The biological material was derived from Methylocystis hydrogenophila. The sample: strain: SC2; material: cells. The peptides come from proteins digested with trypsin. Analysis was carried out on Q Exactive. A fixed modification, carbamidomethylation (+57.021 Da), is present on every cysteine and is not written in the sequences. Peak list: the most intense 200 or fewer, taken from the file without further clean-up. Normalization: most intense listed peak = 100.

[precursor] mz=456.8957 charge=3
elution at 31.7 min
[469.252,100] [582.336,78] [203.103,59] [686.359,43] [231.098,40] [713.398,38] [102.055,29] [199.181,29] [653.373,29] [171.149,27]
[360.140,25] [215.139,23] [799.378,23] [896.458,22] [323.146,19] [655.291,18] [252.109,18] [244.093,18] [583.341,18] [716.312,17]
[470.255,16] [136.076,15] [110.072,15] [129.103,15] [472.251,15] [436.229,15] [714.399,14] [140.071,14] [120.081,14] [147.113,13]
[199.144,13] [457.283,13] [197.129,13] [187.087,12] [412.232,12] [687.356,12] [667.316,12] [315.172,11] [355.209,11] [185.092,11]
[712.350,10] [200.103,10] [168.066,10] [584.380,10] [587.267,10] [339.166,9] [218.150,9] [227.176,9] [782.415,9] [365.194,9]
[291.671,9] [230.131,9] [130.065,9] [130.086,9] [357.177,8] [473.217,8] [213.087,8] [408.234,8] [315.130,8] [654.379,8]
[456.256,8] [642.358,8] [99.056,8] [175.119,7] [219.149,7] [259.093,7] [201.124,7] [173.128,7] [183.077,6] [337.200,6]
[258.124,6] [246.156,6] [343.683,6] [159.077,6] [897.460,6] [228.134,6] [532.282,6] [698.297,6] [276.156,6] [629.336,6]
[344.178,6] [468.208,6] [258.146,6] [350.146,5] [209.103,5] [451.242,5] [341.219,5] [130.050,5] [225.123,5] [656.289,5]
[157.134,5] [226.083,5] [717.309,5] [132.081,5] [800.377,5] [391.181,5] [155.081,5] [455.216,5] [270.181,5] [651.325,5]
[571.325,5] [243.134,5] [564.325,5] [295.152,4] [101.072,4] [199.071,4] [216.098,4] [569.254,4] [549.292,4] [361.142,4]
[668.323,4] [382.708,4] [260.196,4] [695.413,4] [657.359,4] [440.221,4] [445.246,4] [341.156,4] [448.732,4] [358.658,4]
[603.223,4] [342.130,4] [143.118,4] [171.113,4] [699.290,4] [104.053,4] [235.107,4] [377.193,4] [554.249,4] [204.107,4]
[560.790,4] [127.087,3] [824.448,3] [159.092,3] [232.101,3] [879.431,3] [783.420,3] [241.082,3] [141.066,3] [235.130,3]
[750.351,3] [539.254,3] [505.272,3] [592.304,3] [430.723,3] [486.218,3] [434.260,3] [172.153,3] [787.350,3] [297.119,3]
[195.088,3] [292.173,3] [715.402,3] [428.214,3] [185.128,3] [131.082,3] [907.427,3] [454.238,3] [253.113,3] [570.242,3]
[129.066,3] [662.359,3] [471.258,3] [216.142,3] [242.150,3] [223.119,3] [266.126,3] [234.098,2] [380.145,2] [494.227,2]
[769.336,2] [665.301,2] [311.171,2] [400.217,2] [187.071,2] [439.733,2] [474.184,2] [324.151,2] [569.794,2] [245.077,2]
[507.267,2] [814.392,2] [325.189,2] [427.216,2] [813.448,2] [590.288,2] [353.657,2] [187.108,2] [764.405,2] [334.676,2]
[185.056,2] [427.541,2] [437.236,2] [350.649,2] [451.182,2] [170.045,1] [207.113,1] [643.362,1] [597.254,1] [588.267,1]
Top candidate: TEEINEALGGHAK (confidence 99%)
Modified residues: none; Molecular formula: C57H93N17O22; Monoisotopic mass: 1367.6681 Da; Mass error: -2.1 ppm; Bond coverage: 11 of 12; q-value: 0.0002
Annotated peaks: 102.055 is imm. E, 110.072 is imm. H, 129.103 is y1-H2O, 130.086 is y1-NH3, 147.113 is y1, 201.124 is y2-NH3, 203.103 is a2, 204.107 is a2 iso1, 213.087 is b2-H2O, 218.150 is y2, 228.134 is int(LGG), 231.098 is b2, 232.101 is b2 iso1, 235.130 is y5²⁺, 242.150 is int(ALG), 252.109 is int(GGH), 253.113 is int(GGH) iso1, 266.126 is int(GHA), 291.671 is y6²⁺, 292.173 is y6²⁺ iso1, 297.119 is int(NEA-H2O), 315.130 is int(NEA), 323.146 is int(GGHA), 324.151 is int(GGHA) iso1, 337.200 is y3-H2O, 339.166 is int(EIN-H2O), 342.130 is b3-H2O, 355.209 is y3, 357.177 is int(EIN), 360.140 is b3, 361.142 is b3 iso1, 365.194 is int(LGGH), 382.708 is y8-H2O²⁺, 412.232 is y4, 428.214 is int(INEA), 439.733 is y9-H2O²⁺, 440.221 is y9-NH3²⁺, 448.732 is y9²⁺, 455.216 is b4-H2O, 469.252 is y5, 470.255 is y5 iso1, 471.258 is y5 iso2, 486.218 is int(EEIN), 505.272 is y10²⁺, 560.790 is y11-H2O²⁺, 569.254 is b5-H2O, 569.794 is y11²⁺, 570.242 is b5-NH3, 582.336 is y6, 583.341 is y6 iso1, 587.267 is b5, 588.267 is b5 iso1, 653.373 is y7, 654.379 is y7 iso1, 698.297 is b6-H2O, 699.290 is b6-NH3, 716.312 is b6, 717.309 is b6 iso1, 764.405 is y8-H2O, 769.336 is b7-H2O, 782.415 is y8, 783.420 is y8 iso1, 787.350 is b7, 879.431 is y9-NH3, 896.458 is y9, 897.460 is y9 iso1